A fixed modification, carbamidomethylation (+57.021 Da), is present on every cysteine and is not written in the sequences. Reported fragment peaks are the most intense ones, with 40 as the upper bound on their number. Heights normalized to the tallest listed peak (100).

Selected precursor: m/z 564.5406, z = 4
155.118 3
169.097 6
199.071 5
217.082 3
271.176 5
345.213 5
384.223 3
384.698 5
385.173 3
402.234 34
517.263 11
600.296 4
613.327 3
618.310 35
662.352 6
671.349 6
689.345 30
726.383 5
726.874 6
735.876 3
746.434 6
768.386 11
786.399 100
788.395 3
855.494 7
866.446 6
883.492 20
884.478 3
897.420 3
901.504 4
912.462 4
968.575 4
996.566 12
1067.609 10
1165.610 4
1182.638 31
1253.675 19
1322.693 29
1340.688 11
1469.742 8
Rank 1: KAAPHGAIHLADASEPATDGPTK
Reliability: confident, 99%
Chemical formula: C97H155N29O33 | Precursor error: -0.4 ppm | Matched intensity: 87% | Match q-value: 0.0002 | Organism: Sordaria macrospora | Neutral mass: 2254.133 Da | Cleavage: one end was not made by the enzyme | Order taken from the database: K1-A3, P4-I8, S14-E15, P21-K23
Peak assignments:
* 345.213 = y3+
* 402.234 = y4+
* 517.263 = y5+
* 618.310 = y6+
* 689.345 = y7+
* 786.399 = y8+
* 271.176 = b3+
* 746.434 = b8+
* 883.492 = b9+
* 996.566 = b10+
* 1067.609 = b11+
* 1182.638 = b12+
* 1253.675 = b13+
* 1469.742 = b15+
* 384.223 = y4-H2O+
* 600.296 = y6-H2O+
* 768.386 = y8-H2O+
* 384.698 = y8-H2O++
* 897.420 = y9-H2O+
* 1165.610 = b12-NH3+
* 1322.693 = b14-H2O+
* 855.494 = a9+
* 968.575 = a10+
* 169.097 = int AP
* 199.071 = int SE-H2O
* 217.082 = int SE
* 385.173 = int ASEP

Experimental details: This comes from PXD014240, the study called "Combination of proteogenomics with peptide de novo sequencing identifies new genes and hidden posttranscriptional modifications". Sampled organism(s): Sordaria macrospora. Protease for the digest: trypsin.